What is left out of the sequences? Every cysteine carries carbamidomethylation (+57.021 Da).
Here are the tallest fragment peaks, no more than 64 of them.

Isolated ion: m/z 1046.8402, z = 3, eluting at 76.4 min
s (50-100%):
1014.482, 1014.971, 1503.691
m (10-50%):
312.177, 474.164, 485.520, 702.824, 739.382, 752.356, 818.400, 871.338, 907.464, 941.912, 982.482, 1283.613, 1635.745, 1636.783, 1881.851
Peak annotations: 312.18 is y2, 739.38 is y6, 907.46 is y8, 818.40 is y14 2+, 702.82 is b12 2+, 752.36 is b13 2+, 1014.48 is y17-NH3 2+
Top candidate: KAEELAEEHGYFVPQQFNNPANAEIHR (tentative)

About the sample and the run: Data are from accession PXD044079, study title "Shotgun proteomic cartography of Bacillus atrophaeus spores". The sample is from Bacillus atrophaeus ATCC 9372. Sample conditions: strain: ATCC 9372; material: spores; extract: SDS-PAGE single band, trypsin digest. The proteins underwent trypsin digestion. For these measurements the instrument was Q Exactive HF.